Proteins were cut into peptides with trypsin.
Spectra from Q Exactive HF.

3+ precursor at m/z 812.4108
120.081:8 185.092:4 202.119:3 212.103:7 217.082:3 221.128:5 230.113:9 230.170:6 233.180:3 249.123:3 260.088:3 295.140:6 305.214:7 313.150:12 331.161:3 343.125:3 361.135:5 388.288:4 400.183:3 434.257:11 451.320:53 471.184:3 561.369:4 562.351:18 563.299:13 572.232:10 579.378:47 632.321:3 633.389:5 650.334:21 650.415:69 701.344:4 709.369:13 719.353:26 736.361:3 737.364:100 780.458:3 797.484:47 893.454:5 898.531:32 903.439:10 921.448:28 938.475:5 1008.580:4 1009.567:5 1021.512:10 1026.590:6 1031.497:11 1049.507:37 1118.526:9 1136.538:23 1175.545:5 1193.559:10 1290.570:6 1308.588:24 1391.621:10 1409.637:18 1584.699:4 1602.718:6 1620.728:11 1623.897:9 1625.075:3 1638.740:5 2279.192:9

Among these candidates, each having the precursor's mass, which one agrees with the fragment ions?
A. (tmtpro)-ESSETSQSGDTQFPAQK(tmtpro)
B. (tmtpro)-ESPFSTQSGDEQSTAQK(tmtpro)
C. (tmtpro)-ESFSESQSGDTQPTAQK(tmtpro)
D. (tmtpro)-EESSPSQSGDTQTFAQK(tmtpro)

Answer: D

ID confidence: 0.99
Peaks accounted for: b4 = 737.364, y3 = 650.415, y1 = 451.320, y4 = 797.484, y2 = 579.378, b7 = 1049.507, y5 = 898.531, b6 = 921.448, b4-H2O = 719.353, b10 = 1308.588, b8 = 1136.538, b3 = 650.334, b11 = 1409.637, y2-NH3 = 562.351, a4 = 709.369, b2 = 563.299, internal-PSQ = 313.150, b7-H2O = 1031.497, b1 = 434.257, b13-H2O = 1620.728, b6-H2O = 903.439, b11-H2O = 1391.621, internal-PSQSGD = 572.232, a7 = 1021.512, b9 = 1193.559, b8-H2O = 1118.526, internal-TQ = 230.113, immonium F = 120.081, cleaved tag = 305.214, internal-TQ-H2O = 212.103, y6 = 1026.590, b10-H2O = 1290.570, internal-PSQ-H2O = 295.140, internal-TF-CO = 221.128, b13 = 1638.740, internal-SGDT = 361.135, y3-NH3 = 633.389, b9-H2O = 1175.545, y14 2+ = 893.454, y6-NH3 = 1009.567, internal-SP = 185.092, y6-H2O = 1008.580, y2-H2O = 561.369, internal-TF = 249.123, b3-H2O = 632.321, internal-TQ-CO = 202.119, internal-ES = 217.082, internal-SGD = 260.088, y4-NH3 = 780.458, internal-TQT = 331.161, internal-SPSQ = 400.183